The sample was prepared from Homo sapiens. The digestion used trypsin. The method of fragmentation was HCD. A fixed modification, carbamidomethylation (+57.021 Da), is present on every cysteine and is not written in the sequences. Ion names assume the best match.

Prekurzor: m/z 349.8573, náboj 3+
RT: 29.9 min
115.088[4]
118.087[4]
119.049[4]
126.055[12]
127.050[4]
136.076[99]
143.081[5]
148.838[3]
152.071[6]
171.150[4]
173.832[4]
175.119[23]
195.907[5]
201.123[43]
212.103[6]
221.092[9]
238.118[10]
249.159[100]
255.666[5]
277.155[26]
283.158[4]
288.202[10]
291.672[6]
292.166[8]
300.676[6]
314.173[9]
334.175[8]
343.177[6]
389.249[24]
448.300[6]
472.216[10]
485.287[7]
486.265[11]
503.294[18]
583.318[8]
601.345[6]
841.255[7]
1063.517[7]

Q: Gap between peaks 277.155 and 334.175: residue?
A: Measured gap 57.020 versus residue mass 57.021: a match to glycine (G).

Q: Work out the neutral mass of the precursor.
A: 1046.550 Da, calculated as (m/z − 1.00728) × 3.

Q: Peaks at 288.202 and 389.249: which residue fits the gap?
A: The gap equals 101.047 and corresponds to threonine (T), which has a residue mass of 101.048.

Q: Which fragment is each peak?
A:
175.119: y1
288.202: y2
389.249: y3
503.294: y4
300.676: y5²⁺
277.155: b2
334.175: b3
485.287: y4-H2O
486.265: y4-NH3
583.318: y5-NH3
291.672: y5-H2O²⁺
292.166: y5-NH3²⁺
249.159: a2
212.103: int(NP)
221.092: int(YG)
136.076: immonium Y

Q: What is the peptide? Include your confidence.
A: LYGNPNTLR 0.99

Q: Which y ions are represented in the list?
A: y1, y2, y3, y4 and y5.

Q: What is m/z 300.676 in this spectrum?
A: m/z 300.676 is due to y5²⁺, that is, the last 5 residues (PNTLR), charge 2+.

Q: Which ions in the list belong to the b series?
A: b2 and b3.